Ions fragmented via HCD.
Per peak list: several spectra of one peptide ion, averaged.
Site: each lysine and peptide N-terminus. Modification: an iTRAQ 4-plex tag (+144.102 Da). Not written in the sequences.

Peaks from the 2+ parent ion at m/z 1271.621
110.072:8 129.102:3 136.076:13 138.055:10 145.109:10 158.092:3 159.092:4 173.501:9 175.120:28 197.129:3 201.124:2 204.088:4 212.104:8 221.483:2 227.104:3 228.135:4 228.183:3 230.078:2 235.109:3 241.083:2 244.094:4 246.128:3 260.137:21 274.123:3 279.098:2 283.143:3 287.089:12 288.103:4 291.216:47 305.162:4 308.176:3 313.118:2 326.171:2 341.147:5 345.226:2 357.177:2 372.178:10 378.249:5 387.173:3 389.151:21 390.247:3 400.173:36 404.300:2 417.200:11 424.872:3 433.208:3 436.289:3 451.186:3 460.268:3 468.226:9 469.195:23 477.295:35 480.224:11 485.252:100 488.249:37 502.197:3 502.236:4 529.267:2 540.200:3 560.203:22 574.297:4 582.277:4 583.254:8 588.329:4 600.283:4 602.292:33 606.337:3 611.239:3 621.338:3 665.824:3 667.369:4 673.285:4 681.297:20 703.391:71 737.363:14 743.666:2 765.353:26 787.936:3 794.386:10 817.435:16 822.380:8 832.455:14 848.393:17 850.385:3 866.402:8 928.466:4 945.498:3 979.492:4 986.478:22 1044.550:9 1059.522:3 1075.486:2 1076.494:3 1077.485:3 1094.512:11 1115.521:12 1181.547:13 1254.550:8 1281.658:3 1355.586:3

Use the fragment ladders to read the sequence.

Neutral precursor mass: 2541.227 Da, from m/z 1271.621 at charge 2+.

From the C-terminus, the y series, with water plus one proton (19.018) as its origin:
y1 291.216: +272.198 = K(+144.10)
y2 477.295: +186.079 = W
y3 606.337: +129.042 = E
y4 703.391: +97.054 = P
y5 817.435: +114.044 = N
y6 945.498: +128.063 = Q
Last y ion to MH+: 1596.74 = an unresolved gap

We read the b series from the N-terminus, starting from a proton (1.007):
b1 260.137: +259.130 = D with the terminal +144.10
b3 488.249: +228.112 = a gap that could be D + L/I, or E + V, or M + P
b4 602.292: +114.043 = N
b5 765.353: +163.061 = Y
b6 866.402: +101.049 = T
b7 979.492: +113.090 = L/I
b8 1094.512: +115.020 = D

Across the two ladders, b 1094.512 to the complement of y 945.498: 503.23 = an unresolved gap

From these steps alone: D[gap 228.112]NYTLD[gap 503.23]QNPEWK. Read L as L or I.

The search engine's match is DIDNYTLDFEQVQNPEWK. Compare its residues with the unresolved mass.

Gap 228.112 -> ID (228.111)
Gap 503.23 -> FEQV (503.238)
Calculated mass 2541.227 Da; observed 2541.227 Da.

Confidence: very strong, 99%
Ion assignments: y1 = 291.216 | y2 = 477.295 | y3 = 606.337 | y4 = 703.391 | y5 = 817.435 | y6 = 945.498 | b1 = 260.137 | b3 = 488.249 | b4 = 602.292 | b5 = 765.353 | b6 = 866.402 | b7 = 979.492 | b8 = 1094.512 | y3-H2O = 588.329 | y6-NH3 = 928.466 | b6-H2O = 848.393 | b8-H2O = 1076.494 | b8-NH3 = 1077.485 | a2 = 345.226 | a4 = 574.297 | a5 = 737.363 | internal-NPE = 341.147 | internal-EQV = 357.177 | immonium Y = 136.076 | immonium W = 159.092 | cleaved tag = 145.109